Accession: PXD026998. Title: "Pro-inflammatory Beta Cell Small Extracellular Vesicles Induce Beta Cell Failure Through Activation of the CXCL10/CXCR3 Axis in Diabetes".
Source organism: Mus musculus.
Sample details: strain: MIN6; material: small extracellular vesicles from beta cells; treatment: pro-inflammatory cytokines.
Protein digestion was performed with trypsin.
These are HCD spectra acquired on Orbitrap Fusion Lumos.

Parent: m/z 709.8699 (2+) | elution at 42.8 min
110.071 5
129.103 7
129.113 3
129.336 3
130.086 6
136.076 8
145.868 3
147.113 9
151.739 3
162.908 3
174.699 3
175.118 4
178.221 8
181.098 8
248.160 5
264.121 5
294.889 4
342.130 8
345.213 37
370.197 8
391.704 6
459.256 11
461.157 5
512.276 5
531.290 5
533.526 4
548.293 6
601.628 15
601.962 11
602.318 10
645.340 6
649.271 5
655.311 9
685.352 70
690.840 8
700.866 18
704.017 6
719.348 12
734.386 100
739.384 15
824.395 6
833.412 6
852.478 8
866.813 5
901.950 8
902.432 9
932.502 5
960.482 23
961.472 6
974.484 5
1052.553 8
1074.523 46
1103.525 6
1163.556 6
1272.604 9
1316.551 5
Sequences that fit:
- VRYSLDPENPTK (0.99)
Modifications: none
Elemental formula: C62H99N17O21
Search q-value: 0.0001
Protein match: Large ribosomal subunit protein uL22 (Rpl17, Q9CPR4)
Organism: Mus musculus
Measured neutral mass: 1417.725 Da
Labelled peaks: b6 734.386; y6 685.352; b9 1074.523; y3 345.213; b8 960.482; precursor-H2O++ 700.866; y4 459.256; y1 147.113; int. DPE 342.130; imm Y 136.076; y1-H2O 129.103; y1-NH3 130.086; y10 1163.556; y2 248.160; imm R 129.113
Looks chimeric with: YC[+57.0215]HEVGPC[+57.0215]AEALHAQVER [z=3] - y1 175.118; b3 461.157; y4 531.290; y6 739.384; y9 1052.553